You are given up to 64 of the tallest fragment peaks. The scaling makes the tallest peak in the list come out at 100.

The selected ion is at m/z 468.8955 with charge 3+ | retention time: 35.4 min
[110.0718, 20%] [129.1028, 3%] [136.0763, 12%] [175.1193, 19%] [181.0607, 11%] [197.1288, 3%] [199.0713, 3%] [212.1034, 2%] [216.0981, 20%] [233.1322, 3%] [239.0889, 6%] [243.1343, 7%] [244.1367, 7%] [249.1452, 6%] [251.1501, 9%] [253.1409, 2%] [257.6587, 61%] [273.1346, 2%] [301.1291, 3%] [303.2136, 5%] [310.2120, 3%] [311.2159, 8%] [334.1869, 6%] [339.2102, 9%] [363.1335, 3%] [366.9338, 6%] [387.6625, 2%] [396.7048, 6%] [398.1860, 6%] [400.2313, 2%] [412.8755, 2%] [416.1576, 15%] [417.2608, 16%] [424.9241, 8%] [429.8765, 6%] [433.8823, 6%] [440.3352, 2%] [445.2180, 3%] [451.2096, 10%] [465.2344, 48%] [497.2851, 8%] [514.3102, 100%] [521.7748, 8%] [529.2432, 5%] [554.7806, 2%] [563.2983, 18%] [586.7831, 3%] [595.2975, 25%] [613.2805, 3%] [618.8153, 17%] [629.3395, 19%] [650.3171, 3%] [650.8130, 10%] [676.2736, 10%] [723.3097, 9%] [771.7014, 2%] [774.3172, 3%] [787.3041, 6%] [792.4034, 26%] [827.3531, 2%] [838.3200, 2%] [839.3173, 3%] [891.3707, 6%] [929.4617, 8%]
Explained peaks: {"Imm-H": 110.0718, "Imm-Y": 136.0763, "y1": 175.1193, "b2-NH3": 199.0713, "int PN": 212.1034, "b2": 216.0981, "y4-NH3++": 249.1452, "int LH": 251.1501, "y4++": 257.6587, "int HY-CO": 273.1346, "int HY": 301.1291, "y2": 303.2136, "b3": 363.1335, "y6++": 396.7048, "int M(+15.99)LH": 398.1860, "y3-NH3": 400.2313, "int HYD": 416.1576, "y3": 417.2608, "y7++": 465.2344, "y4-NH3": 497.2851, "y4": 514.3102, "y8++": 521.7748, "int LHYD": 529.2432, "y9-CH4SO++": 563.2983, "y9-NH3++": 586.7831, "y9++": 595.2975, "b5": 613.2805, "y5": 629.3395, "y10-H2O++": 650.3171, "y10-NH3++": 650.8130, "y6": 792.4034, "b7": 891.3707, "y7": 929.4617}
Best candidate: SQM(+15.99)LHYDPNKR
Reliability: 0.99
Also possible: none
PTMs: oxidation on M3
Error: +2.2 ppm
Species: Homo sapiens
Observed mass: 1403.665 Da
Residues the ladder does not order: S1-Q2

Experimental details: Sample organism: Homo sapiens. For these spectra the fragmentation method was HCD.